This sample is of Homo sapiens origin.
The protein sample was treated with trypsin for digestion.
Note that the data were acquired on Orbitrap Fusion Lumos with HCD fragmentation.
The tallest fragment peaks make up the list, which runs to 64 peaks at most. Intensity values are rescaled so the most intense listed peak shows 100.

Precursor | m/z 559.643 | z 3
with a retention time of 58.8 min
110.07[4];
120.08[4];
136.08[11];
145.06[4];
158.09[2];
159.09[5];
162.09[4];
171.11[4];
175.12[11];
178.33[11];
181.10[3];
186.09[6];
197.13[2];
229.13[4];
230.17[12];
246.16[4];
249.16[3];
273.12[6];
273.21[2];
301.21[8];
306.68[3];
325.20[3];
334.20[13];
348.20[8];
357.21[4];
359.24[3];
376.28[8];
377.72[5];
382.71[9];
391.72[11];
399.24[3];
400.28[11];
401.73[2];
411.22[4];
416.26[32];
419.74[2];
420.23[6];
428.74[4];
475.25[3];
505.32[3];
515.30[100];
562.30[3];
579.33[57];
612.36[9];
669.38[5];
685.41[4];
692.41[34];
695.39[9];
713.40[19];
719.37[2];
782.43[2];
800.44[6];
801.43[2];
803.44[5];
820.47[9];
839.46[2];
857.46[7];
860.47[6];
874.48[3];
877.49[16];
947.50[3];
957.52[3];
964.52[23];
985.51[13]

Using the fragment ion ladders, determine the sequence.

At charge 3+, a precursor m/z of 559.643 gives a neutral mass of 1675.907 Da.

y series, read from the C-terminus, beginning at water plus a proton (19.018):
y1 175.12: +156.10 = R
y2 246.16: +71.04 = A
y3 359.24: +113.08 = L/I
y4 416.26: +57.02 = G
y5 579.33: +163.07 = Y
y6 692.41: +113.08 = L/I
y7 820.47: +128.06 = Q
y8 877.49: +57.02 = G
y9 964.52: +87.03 = S
Mass difference, last y ion to MH+: 712.39 = an unread stretch

b series (read from the N-terminus; start 1.007, a proton):
b1 301.21: +300.20 = A with the terminal +229.16
b2 400.28: +99.07 = V
b3 515.30: +115.02 = D
b4 612.36: +97.06 = P
b5 713.40: +101.04 = T
b6 800.44: +87.04 = S
b7 857.46: +57.02 = G
b8 985.51: +128.05 = Q

[TMT6plex]-AVDPTSGQLYGLAR matches; calculated mass 1675.910 Da. These steps cannot tell L from I.

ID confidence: 0.99
Fragment assignments: y1 = 175.12, y2 = 246.16, y3 = 359.24, y4 = 416.26, y5 = 579.33, y6 = 692.41, y7 = 820.47, y8 = 877.49, y9 = 964.52, b1 = 301.21, b2 = 400.28, b3 = 515.30, b4 = 612.36, b5 = 713.40, b6 = 800.44, b7 = 857.46, b8 = 985.51, y1-NH3 = 158.09, y2-NH3 = 229.13, y4-NH3 = 399.24, y5-NH3 = 562.30, y7-NH3 = 803.44, y8-NH3 = 860.47, y9-NH3 = 947.50, b5-H2O = 695.39, b6-H2O = 782.43, a1 = 273.21, a5 = 685.41, a8 = 957.52, internal-SG = 145.06, internal-GL = 171.11, internal-GQ = 186.09, internal-SGQ = 273.12, immonium Y = 136.08, intact tag = 230.17